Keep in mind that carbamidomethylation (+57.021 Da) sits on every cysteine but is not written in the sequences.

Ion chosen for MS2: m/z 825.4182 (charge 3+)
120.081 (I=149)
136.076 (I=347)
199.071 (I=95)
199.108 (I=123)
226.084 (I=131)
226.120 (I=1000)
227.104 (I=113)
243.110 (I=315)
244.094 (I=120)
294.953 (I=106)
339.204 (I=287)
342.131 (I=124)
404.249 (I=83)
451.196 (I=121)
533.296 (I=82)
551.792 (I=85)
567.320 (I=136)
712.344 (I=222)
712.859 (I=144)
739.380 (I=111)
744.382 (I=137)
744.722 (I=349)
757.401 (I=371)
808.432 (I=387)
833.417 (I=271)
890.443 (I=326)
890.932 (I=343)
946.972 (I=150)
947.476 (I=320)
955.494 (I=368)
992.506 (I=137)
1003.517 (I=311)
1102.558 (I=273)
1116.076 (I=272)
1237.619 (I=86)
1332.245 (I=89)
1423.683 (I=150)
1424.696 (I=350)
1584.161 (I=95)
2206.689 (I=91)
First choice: ENPQLLDAGITGYFFFQEKEK
Posterior probability: 99%
Chemical formula: C115H168N26O35
Error: +6.6 ppm
Share of listed intensity explained: 66%
Source protein: Protein O-glucosyltransferase 3 (POGLUT3, Q7Z4H8)
Protein positions: 331-351
Taxon: Homo sapiens
Peak identities: 404.249 [y3], 533.296 [y4], 808.432 [y6], 955.494 [y7], 1102.558 [y8], 551.792 [y8^2], 1423.683 [y11], 712.344 [y11^2], 890.443 [y15^2], 946.972 [y16^2], 1003.517 [y17^2], 1116.076 [y19^2], 744.382 [y19^3], 244.094 [b2], 226.084 [b2-H2O], 451.196 [b4-H2O], 1237.619 [precursor^2], 226.120 [int. PQ], 339.204 [int. PQL], 120.081 [Imm-F], 136.076 [Imm-Y], 744.722 [y19^3 M+1], 947.476 [y16^2 M+1]

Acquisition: The specimen is from Homo sapiens. Proteins were cut into peptides with trypsin. These are HCD spectra.